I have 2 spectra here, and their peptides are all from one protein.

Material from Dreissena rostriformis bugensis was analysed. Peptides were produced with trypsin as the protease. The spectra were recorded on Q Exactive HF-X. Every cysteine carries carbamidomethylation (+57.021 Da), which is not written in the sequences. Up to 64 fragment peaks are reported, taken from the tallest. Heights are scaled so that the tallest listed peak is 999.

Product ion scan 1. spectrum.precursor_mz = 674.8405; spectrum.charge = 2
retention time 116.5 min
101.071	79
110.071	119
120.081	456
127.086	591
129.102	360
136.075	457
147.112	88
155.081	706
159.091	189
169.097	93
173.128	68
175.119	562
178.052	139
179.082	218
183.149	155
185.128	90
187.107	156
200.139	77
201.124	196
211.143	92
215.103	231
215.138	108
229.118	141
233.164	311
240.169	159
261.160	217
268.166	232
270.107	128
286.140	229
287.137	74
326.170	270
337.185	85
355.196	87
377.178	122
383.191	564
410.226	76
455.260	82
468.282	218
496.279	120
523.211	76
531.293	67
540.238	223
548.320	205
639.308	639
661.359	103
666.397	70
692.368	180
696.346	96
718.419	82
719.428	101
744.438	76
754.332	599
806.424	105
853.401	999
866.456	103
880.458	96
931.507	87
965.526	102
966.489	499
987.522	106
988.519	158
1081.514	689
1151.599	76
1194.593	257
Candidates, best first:
- GPLDIVDVYSDR, probability 99%
Annotated peaks: a2 at 127.086, Y immonium at 136.075, b2 at 155.081, y1 at 175.119, internal-PL-CO at 183.149, internal-LD-CO at 201.124, internal-PL at 211.143, internal-LD at 229.118, a3 at 240.169, b3 at 268.166, internal-PLD at 326.170, a4 at 355.196, y3 at 377.178, b4 at 383.191, a5 at 468.282, b5 at 496.279, y4-NH3 at 523.211, y4 at 540.238, y5 at 639.308, b7-H2O at 692.368, y6 at 754.332, y7 at 853.401, y8 at 966.489, y9 at 1081.514, y10 at 1194.593
Likely co-fragmented peptide: VDALAQSADWVELDKFSK [z=3] - y1 at 147.112, b2 at 215.103, b3 at 286.140, y7 at 866.456, y8 at 965.526, y9 at 1151.599

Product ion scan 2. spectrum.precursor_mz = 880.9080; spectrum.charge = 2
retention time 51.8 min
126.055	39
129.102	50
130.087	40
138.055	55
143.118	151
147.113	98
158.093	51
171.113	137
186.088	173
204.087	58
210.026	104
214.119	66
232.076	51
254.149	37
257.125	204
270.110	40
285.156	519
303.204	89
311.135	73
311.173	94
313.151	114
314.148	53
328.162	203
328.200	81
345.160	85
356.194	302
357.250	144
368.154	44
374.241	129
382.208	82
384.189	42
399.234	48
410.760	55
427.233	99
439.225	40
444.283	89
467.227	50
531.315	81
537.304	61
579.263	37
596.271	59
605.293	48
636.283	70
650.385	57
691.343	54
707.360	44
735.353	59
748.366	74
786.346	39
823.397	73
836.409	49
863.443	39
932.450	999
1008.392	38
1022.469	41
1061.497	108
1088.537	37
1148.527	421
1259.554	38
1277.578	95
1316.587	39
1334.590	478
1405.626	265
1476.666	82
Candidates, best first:
- AVNAAGESEPSGCSSPIK, probability 99%
Annotated peaks: y1-H2O at 129.102, y1-NH3 at 130.087, a2 at 143.118, y1 at 147.113, internal-NA-CO at 158.093, b2 at 171.113, internal-NA at 186.088, internal-VN at 214.119, internal-NAA at 257.125, b3 at 285.156, internal-NAAG at 314.148, a4 at 328.200, b4 at 356.194, y3 at 357.250, a5 at 399.234, b5 at 427.233, y4 at 444.283, b6-NH3 at 467.227, y5 at 531.315, b7-NH3 at 596.271, y6 at 691.343, y7 at 748.366, y9 at 932.450, y10 at 1061.497, y11 at 1148.527, y12-H2O at 1259.554, y12 at 1277.578, y13-H2O at 1316.587, y13 at 1334.590, y14 at 1405.626, y15 at 1476.666

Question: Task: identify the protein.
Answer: non-specific serine/threonine protein kinase (DPMN_000993, A0A9D4MKL8, Dreissena polymorpha).